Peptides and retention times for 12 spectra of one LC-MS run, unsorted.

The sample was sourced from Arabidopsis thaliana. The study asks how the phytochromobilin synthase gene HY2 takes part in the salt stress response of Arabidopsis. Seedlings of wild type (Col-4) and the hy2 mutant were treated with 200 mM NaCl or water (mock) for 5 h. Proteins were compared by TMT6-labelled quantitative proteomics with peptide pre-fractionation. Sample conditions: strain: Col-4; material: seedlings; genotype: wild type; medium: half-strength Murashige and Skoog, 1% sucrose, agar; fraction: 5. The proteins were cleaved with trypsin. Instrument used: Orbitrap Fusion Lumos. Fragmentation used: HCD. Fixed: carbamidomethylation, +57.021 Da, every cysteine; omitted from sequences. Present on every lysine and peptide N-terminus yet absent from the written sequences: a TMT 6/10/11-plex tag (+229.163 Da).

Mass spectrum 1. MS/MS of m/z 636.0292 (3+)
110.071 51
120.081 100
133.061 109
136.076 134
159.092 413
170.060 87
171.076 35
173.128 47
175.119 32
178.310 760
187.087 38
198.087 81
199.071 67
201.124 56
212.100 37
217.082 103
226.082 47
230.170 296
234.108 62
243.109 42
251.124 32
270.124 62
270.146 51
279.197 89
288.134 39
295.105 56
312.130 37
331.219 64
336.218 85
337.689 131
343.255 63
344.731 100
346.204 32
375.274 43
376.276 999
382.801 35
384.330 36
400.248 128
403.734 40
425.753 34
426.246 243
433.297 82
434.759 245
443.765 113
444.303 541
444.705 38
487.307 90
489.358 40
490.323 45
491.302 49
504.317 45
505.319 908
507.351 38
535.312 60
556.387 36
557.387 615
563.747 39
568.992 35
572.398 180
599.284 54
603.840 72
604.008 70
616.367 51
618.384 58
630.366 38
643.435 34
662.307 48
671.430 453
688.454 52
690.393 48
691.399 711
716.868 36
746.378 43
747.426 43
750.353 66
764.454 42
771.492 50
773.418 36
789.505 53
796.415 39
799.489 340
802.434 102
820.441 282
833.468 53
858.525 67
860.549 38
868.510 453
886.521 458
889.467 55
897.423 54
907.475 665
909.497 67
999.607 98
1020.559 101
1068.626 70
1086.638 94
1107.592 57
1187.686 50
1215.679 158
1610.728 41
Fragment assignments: y1 at 376.28, y2 at 505.32, y3 at 691.40, y5 at 907.48, b3 at 557.39, b2 at 444.30, b6 at 886.52, b4 at 671.43, b6-18 at 868.51, imm(W) at 159.09, b5 at 799.49, tag ion at 230.17, y4 at 820.44, b9 at 1215.68, y3-17^2+ at 337.69, internal SE at 217.08, y4-18 at 802.43, y6 at 1020.56, b7 at 999.61, b8 at 1086.64, y2-18 at 487.31, b8-18 at 1068.63, internal SE-18 at 199.07, a6 at 858.53, b1 at 331.22, y7 at 1107.59, internal SL at 201.12, y5-18 at 889.47, a5 at 771.49, a9 at 1187.69, internal SL-28 at 173.13, internal NQ at 243.11, a4 at 643.44, y3^2+ at 346.20
Leading candidate: TLLNQSLSEWEK (confidence 99%)
tR = 92.4 min

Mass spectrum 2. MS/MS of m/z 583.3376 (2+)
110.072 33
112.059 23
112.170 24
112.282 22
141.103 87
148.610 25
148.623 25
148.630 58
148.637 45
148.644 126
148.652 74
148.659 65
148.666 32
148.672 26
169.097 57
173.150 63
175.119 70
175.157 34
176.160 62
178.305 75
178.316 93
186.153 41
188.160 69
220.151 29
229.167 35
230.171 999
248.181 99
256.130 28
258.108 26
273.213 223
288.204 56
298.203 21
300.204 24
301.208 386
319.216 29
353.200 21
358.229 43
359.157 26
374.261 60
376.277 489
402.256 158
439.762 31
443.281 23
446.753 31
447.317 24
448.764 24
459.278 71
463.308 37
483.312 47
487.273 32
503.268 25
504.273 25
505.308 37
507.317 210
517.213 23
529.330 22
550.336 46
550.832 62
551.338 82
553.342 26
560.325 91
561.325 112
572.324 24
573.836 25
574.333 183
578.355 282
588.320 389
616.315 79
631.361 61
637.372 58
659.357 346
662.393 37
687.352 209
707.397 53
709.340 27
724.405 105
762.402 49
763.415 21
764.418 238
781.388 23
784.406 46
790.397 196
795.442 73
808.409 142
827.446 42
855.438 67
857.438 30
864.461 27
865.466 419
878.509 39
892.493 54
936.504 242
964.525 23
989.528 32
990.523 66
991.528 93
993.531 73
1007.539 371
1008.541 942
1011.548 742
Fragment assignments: tag ion at 230.17, y1 at 376.28, y6 at 865.47, b4 at 588.32, b1 at 301.21, b5 at 659.36, y3 at 578.36, y5 at 764.42, a1 at 273.21, y2 at 507.32, b6 at 790.40, precursor-18^2+ at 574.33, b2 at 402.26, y3-17 at 561.33, a4 at 560.33, b3 at 459.28, a5 at 631.36, a2 at 374.26, y4 at 707.40, a6 at 762.40, internal GEA at 258.11, internal TGEA at 359.16
Leading candidate: ATGEAMK (confidence 99%)
tR = 21.8 min

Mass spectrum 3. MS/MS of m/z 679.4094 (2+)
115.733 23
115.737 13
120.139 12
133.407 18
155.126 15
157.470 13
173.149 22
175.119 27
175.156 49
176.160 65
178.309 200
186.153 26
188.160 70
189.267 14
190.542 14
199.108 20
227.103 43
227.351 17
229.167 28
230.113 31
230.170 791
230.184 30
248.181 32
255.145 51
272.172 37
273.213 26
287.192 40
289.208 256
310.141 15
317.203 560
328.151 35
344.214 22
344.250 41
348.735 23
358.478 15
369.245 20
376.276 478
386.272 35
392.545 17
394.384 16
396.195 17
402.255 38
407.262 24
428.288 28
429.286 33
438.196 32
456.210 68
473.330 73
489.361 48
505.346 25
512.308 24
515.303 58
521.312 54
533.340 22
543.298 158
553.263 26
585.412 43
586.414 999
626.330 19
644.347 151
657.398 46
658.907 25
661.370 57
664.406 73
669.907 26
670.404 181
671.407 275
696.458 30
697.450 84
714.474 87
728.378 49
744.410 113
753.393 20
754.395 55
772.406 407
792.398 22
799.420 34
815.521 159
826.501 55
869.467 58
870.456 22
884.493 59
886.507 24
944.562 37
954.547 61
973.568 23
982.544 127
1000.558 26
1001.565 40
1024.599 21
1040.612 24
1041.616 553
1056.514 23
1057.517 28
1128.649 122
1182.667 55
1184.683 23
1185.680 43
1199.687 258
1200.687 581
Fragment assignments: y3 at 586.41, tag ion at 230.17, b1 at 317.20, y7 at 1041.62, y1 at 376.28, b5 at 772.41, a1 at 289.21, precursor-18^2+ at 670.40, y5 at 815.52, b3 at 543.30, b4 at 644.35, b7 at 982.54, a5 at 744.41, y4 at 714.47, y4-17 at 697.45, internal PETQ at 456.21, a7 at 954.55, b6 at 869.47, a3 at 515.30, b5-18 at 754.40, y7^2+ at 521.31, y2 at 489.36, internal PE at 227.10, y6 at 944.56, internal PET at 328.15, internal TQ at 230.11, y4-18 at 696.46, internal PETQP at 553.26, y7-18^2+ at 512.31, y7-17 at 1024.60, internal PE-28 at 199.11, b4-18 at 626.33, internal PET-18 at 310.14
Leading candidate: SPETQPIK (confidence 99%)
tR = 29.0 min

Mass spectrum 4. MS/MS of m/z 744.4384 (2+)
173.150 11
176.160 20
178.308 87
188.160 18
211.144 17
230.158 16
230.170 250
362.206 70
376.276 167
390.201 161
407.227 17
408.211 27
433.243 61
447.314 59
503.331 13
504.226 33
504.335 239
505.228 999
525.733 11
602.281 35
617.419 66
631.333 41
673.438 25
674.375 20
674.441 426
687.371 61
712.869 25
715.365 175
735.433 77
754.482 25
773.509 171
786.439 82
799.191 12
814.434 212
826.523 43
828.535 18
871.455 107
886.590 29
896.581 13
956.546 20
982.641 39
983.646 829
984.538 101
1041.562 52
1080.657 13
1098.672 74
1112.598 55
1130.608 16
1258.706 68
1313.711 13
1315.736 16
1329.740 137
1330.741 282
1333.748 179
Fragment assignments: b2 at 505.23, y8 at 983.65, y5 at 674.44, tag ion at 230.17, y3 at 504.34, b5 at 814.43, b4 at 715.37, y6 at 773.51, y1 at 376.28, b1 at 390.20, b6 at 871.46, b7 at 984.54, a5 at 786.44, precursor-18^2+ at 735.43, y9 at 1098.67, a1 at 362.21, y4 at 617.42, a4 at 687.37, y2 at 447.31, b9 at 1112.60, b8 at 1041.56, b3 at 602.28, y7 at 886.59, a7 at 956.55, internal PL at 211.14, y9-18 at 1080.66
Leading candidate: CDPLVGLGAK (confidence 99%)
tR = 69.2 min

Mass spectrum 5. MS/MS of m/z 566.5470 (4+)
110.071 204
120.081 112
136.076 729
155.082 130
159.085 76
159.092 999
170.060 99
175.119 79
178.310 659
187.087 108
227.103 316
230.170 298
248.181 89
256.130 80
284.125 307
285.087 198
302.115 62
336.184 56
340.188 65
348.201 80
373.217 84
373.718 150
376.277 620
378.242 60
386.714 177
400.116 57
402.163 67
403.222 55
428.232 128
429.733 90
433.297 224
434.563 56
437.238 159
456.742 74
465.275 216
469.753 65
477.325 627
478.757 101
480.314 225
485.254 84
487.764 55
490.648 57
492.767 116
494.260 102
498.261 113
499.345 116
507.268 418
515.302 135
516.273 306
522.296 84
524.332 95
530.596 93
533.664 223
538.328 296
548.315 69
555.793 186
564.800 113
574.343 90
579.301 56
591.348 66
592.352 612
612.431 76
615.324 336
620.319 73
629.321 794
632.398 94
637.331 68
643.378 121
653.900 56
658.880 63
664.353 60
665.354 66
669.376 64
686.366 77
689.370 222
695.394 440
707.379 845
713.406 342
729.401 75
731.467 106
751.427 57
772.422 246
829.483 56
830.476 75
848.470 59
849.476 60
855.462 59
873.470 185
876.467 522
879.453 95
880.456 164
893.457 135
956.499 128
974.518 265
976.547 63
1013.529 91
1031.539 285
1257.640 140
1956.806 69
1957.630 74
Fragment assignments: imm(W) at 159.09, y4 at 707.38, b9^2+ at 629.32, imm(Y) at 136.08, y2 at 477.33, y1 at 376.28, y3 at 592.35, b7-18^2+ at 507.27, internal PE at 227.10, internal GPE at 284.13, b7^2+ at 516.27, tag ion at 230.17, b7 at 1031.54, b6 at 974.52, b4 at 772.42, b2 at 480.31, y4-18 at 689.37, imm(H) at 110.07, b8-18^2+ at 555.79, b5 at 873.47, b4^2+ at 386.71, b5^2+ at 437.24, b9 at 1257.64, y5 at 893.46, internal GP at 155.08, b6-18 at 956.50, b5-18^2+ at 428.23, b3 at 643.38, b8^2+ at 564.80, b6-18^2+ at 478.76, b7-18 at 1013.53, y3-18 at 574.34, internal TGP at 256.13, b9-18^2+ at 620.32, internal PEI at 340.19, internal WD at 302.12, b5-18 at 855.46, b6^2+ at 487.76
Leading candidate: IHYETTGPEIWDDTK (confidence 99%)
tR = 74.6 min

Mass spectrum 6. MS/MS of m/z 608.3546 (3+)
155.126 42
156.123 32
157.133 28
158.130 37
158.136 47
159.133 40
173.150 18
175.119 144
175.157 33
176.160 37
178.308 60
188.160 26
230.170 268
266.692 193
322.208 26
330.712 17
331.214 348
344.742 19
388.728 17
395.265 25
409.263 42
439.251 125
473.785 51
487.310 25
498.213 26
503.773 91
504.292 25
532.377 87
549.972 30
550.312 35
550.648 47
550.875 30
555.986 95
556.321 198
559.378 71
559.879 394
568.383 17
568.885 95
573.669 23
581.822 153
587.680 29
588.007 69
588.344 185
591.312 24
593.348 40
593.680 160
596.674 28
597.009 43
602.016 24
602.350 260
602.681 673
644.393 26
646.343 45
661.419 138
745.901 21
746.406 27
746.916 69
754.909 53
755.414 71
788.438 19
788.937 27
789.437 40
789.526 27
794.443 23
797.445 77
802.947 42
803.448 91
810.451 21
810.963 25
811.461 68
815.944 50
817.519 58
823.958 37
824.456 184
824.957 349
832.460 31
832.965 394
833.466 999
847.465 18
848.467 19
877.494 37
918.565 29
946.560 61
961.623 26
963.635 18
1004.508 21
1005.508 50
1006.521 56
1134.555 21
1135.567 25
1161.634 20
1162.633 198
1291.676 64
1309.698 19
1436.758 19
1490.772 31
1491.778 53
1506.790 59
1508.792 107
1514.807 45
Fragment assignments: precursor-17^3+ at 602.68, b1 at 331.21, tag ion at 230.17, precursor-18^3+ at 602.35, b6 at 1162.63, y2^2+ at 266.69, b6^2+ at 581.82, y1 at 175.12, y3 at 661.42, y5^2+ at 439.25, y6^2+ at 503.77, y2 at 532.38, y8^2+ at 746.92, b7 at 1291.68, b4 at 946.56, b3 at 817.52, b4^2+ at 473.79, b7^2+ at 646.34, b3^2+ at 409.26, y5 at 877.49, a4 at 918.57, a3 at 789.53, y3-17 at 644.39, y3-18^2+ at 322.21, b2^2+ at 344.74, y4^2+ at 388.73
Leading candidate: TKEETDEKR (confidence 99%)
tR = 13.8 min

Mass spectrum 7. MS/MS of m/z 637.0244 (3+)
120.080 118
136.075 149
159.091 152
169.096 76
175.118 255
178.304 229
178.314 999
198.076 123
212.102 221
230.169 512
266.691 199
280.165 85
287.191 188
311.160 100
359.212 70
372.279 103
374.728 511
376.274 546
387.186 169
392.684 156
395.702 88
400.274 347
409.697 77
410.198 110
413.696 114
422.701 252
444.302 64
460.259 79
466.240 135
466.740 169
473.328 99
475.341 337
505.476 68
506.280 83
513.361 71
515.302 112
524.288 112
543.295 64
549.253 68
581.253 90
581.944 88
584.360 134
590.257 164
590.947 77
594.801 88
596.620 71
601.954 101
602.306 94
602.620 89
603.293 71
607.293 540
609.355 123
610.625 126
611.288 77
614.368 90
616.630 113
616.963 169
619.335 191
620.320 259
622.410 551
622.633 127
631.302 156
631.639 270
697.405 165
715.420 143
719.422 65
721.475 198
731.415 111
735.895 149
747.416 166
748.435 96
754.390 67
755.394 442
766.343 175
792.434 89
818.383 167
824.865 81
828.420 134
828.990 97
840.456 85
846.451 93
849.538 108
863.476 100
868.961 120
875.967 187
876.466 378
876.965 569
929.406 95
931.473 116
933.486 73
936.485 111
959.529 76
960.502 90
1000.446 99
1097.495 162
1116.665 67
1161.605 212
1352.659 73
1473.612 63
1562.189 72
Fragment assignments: tag ion at 230.17, y4^2+ at 374.73, y10^2+ at 755.39, b2 at 400.27, y1 at 175.12, b8 at 1161.61, y2^2+ at 266.69, b1 at 287.19, b5 at 747.42, imm(W) at 159.09, imm(Y) at 136.08, b4 at 584.36, y4-17 at 731.42, a2 at 372.28, y5 at 863.48, y5-17 at 846.45, y6-17 at 959.53, a5 at 719.42
Leading candidate: GIPSYWIDSEKR (confidence 99%)
Looks chimeric with: ETM(ox)PNIQQVFVK (3+), giving y1 at 376.27, b2 at 460.26, y2 at 475.34, b3 at 607.29, y3 at 622.41, y4 at 721.48, b5 at 818.38, y5 at 849.54, b6 at 931.47
tR = 75.4 min

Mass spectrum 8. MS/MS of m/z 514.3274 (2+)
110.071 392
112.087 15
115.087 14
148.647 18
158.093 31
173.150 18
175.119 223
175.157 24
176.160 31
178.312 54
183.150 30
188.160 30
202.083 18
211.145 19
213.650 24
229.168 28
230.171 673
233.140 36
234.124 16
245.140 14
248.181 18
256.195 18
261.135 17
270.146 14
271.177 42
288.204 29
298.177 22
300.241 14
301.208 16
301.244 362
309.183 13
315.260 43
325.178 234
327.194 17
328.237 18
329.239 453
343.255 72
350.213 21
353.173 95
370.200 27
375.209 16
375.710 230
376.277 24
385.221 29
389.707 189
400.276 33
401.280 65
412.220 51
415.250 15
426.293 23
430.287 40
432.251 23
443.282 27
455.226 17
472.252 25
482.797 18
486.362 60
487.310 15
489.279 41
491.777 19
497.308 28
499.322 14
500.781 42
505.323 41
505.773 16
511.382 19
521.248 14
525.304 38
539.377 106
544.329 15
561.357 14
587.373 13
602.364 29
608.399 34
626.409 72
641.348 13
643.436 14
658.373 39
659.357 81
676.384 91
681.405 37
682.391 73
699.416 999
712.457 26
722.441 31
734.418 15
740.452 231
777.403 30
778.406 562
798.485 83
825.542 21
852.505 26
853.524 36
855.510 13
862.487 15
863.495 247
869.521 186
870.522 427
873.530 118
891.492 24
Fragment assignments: y6 at 699.42, tag ion at 230.17, b1 at 329.24, a1 at 301.24, b5 at 740.45, y1 at 175.12, b3 at 539.38, y6-17 at 682.39, b4 at 626.41, internal PISN at 412.22, y2-17 at 271.18, precursor-18^2+ at 505.32, y4 at 489.28, internal PISNI at 525.30, y6-18 at 681.41, b4-18 at 608.40, b5-18 at 722.44, y1-17 at 158.09, y2 at 288.20, y5 at 602.36, y3-17 at 385.22, a5 at 712.46, y4-17 at 472.25, b2 at 426.29, internal PIS at 298.18, y6^2+ at 350.21, a3 at 511.38, imm(R-17) at 112.09, y4^2+ at 245.14
Leading candidate: VPISNIR (confidence 99%)
tR = 39.5 min

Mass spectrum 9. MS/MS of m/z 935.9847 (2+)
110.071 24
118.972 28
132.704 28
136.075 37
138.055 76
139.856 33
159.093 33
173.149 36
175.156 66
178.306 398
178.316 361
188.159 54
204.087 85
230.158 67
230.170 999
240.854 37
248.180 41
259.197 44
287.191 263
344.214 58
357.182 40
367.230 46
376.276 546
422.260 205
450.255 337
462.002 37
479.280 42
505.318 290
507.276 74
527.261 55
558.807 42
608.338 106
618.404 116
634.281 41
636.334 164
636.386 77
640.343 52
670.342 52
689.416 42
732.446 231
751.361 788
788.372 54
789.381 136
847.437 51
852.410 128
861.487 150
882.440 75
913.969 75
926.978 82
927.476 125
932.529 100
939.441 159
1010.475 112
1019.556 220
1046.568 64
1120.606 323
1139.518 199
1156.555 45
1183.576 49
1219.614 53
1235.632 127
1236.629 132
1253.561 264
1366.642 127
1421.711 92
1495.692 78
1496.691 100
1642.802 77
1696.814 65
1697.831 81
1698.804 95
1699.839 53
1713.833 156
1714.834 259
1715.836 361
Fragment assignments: tag ion at 230.17, b4 at 751.36, y1 at 376.28, b2 at 450.26, y8 at 1120.61, y2 at 505.32, b9 at 1253.56, b1 at 287.19, y4 at 732.45, y7 at 1019.56, a2 at 422.26, b8 at 1139.52, b3 at 636.33, b6 at 939.44, y5 at 861.49, y9 M+1 at 1236.63, b5 at 852.41, b10 at 1366.64, y9 at 1235.63, precursor-17^2+ at 927.48, y3 at 618.40, b7 at 1010.48, a3 at 608.34, y6 at 932.53, b11 M+1 at 1496.69, y10 at 1421.71, precursor-18^2+ at 926.98, b11 at 1495.69, a1 at 259.20, imm(Y) at 136.08, imm(W) at 159.09
Leading candidate: GYWDTSAENIEK (confidence 99%)
tR = 69.2 min

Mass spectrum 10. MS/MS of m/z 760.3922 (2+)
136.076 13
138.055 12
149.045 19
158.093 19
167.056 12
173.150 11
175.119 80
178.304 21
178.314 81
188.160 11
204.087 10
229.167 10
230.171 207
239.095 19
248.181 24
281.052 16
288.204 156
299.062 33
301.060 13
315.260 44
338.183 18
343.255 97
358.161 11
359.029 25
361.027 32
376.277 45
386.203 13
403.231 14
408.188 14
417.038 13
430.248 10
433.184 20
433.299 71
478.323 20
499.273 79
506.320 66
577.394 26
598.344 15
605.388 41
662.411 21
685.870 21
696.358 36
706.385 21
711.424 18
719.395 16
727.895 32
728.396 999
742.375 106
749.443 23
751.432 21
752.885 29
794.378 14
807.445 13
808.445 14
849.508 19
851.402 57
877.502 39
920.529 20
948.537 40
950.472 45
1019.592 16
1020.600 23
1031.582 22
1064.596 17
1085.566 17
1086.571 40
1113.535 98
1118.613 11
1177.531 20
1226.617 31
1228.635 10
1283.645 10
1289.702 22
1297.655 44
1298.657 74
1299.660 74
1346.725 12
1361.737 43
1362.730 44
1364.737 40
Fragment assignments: precursor-64^2+ at 728.40, tag ion at 230.17, y10-64 at 1113.54, b1 at 343.26, y1 at 175.12, b2 at 506.32, y8-64 at 851.40, y9-64 at 950.47, a1 at 315.26, b3 at 605.39, b7 at 948.54, b6 at 877.50, a3 at 577.39, b5 at 749.44, b8-64 at 1031.58, b4 at 662.41, a2 at 478.32, y10 at 1177.53, y1-17 at 158.09, a6 at 849.51, y2 at 338.18, y7-64 at 794.38, y3-17 at 408.19, imm(Y) at 136.08, b9-64 at 1118.61
Leading candidate: LYVGSQAM(ox)SYR (confidence 99%)
tR = 47.5 min

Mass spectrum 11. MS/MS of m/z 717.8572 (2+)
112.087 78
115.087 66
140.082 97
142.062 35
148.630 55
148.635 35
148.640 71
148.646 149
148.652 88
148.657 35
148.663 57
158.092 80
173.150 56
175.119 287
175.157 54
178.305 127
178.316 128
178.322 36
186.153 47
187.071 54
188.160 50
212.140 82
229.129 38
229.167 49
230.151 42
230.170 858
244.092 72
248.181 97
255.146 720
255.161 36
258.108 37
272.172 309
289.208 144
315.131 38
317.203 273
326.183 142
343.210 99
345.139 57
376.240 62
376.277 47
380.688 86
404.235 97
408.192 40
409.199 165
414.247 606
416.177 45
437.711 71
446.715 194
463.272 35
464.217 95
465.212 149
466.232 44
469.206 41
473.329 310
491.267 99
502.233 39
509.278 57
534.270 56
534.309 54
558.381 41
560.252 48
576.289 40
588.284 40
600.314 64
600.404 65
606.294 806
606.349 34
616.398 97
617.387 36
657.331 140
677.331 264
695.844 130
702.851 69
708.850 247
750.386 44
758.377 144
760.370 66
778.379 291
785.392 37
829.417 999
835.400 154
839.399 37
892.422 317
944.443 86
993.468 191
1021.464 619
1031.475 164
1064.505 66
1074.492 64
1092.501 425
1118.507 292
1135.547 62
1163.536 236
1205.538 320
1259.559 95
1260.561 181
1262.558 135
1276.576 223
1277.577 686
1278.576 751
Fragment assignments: y9 at 829.42, tag ion at 230.17, b4 at 606.29, y2-17 at 255.15, b9 at 1021.46, y4 at 414.25, b10 at 1092.50, b8 at 892.42, y2 at 272.17, y12 at 1118.51, b6 at 778.38, y1 at 175.12, b1 at 317.20, b5 at 677.33, precursor-18^2+ at 708.85, b11 at 1163.54, a9 at 993.47, y11 at 1031.48, b7 at 835.40, y8 at 758.38, a1 at 289.21, y3-17 at 326.18, y7 at 657.33, b3 at 491.27, y3 at 343.21, b2 at 404.24, y10-17^2+ at 464.22, y10 at 944.44, y1-17 at 158.09, imm(R-17) at 112.09, internal GGE at 244.09, a10 at 1064.51, b6-18 at 760.37, y6 at 600.31, b10-18 at 1074.49, a2 at 376.24, a11 at 1135.55, internal DATG at 345.14, internal DA at 187.07, a6 at 750.39, b4-18 at 588.28, internal GGEA at 315.13, internal GEA at 258.11, a3 at 463.27
Leading candidate: SSSDATGGEAAPR (confidence 99%)
tR = 11.0 min

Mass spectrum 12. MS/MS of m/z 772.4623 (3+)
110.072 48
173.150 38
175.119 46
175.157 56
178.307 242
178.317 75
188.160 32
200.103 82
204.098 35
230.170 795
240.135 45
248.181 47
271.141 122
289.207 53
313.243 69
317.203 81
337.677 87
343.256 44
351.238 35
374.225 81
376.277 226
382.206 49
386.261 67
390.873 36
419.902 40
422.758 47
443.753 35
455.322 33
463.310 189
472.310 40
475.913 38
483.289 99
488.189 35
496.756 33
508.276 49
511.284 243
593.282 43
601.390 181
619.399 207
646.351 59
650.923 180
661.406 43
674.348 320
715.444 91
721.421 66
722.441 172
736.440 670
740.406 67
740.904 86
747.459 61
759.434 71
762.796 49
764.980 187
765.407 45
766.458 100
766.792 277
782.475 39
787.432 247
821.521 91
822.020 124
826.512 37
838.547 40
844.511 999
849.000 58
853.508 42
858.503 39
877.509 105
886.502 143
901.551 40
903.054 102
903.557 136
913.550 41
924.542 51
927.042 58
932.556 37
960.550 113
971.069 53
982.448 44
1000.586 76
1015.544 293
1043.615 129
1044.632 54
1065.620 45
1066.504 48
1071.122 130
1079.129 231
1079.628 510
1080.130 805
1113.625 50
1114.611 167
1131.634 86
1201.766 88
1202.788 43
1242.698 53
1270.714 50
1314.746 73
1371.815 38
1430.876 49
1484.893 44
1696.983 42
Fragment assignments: y6 at 844.51, tag ion at 230.17, b9^2+ at 736.44, b4 at 674.35, b7 at 1015.54, precursor-17^3+ at 766.79, b5 at 787.43, b3 at 511.28, y1 at 376.28, y4 at 619.40, y2 at 463.31, y10^2+ at 764.98, y7^2+ at 601.39, y8^2+ at 650.92, b8 at 1114.61, b6 at 886.50, y12^2+ M+1 at 903.56, y11^2+ M+1 at 822.02, b12^2+ at 877.51, y12^2+ at 903.05, precursor-18^3+ at 766.46, a3 at 483.29, y9^2+ at 715.44, y11^2+ at 821.52, y7 at 1201.77, b4^2+ at 337.68, b2 at 374.23, b1 at 317.20, a5 at 759.43, y5 at 747.46, a4 at 646.35, b11^2+ at 849.00, b13^2+ at 927.04, a1 at 289.21, internal PQGV at 382.21, b7^2+ at 508.28, imm(H) at 110.07, y6^2+ at 422.76, b11 at 1696.98, a6 at 858.50, b6^2+ at 443.75, internal KP at 455.32
Leading candidate: SGHYIVEVKPQGVSK (confidence 99%)
tR = 51.0 min